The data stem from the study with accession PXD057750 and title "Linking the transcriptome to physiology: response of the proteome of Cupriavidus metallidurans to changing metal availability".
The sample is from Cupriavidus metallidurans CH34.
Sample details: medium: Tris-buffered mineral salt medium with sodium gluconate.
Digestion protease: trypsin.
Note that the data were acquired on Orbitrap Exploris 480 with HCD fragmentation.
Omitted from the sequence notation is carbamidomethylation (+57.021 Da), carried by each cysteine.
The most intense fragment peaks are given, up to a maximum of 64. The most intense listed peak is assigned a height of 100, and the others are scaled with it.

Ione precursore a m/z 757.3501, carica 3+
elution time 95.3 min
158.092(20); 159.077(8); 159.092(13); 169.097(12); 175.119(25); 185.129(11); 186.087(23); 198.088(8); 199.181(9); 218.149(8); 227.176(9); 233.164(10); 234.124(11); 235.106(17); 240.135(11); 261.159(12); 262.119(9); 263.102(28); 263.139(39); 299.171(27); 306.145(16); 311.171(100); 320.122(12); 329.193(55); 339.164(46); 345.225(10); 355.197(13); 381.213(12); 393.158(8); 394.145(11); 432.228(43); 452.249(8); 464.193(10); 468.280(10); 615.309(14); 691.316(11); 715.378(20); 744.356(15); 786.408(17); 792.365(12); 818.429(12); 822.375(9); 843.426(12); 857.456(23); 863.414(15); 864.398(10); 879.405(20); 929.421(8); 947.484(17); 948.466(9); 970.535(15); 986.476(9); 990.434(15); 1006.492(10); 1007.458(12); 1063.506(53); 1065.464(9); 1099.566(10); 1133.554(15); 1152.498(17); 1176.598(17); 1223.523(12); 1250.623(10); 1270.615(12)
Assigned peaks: 158.092 y1-NH3 | 159.077 b2 | 175.119 y1 | 306.145 b3 | 464.193 y3 | 691.316 y5 | 792.365 y6 | 863.414 y7 | 948.466 b9 | 1065.464 y9 | 1152.498 y10 | 1223.523 y11
Shortlist:
- SAFLMTEPAVASSDATNIECR | 90%
Mods: only the fixed ones; Formula: C94H152N26O35S2; Theoretical neutral mass: 2269.0355 Da; Share of listed intensity explained: 15%; Cleavages seen: 11 of 20; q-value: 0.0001; Source protein: Acyl-CoA dehydrogenase (ACAD) (Rmet_0968, Q1LPS2); Taxon: Cupriavidus metallidurans; Stretches of unproven order: S1-A2, L4-A9, S13-D14, N17-I18, E19-C20
Probably mixed in: NALLIECGQHWETSAVDVAR (3+), giving 186.087 b2 | 299.171 b3 | 345.225 y3 | 947.484 y9 | 1133.554 y10 | 1270.615 y11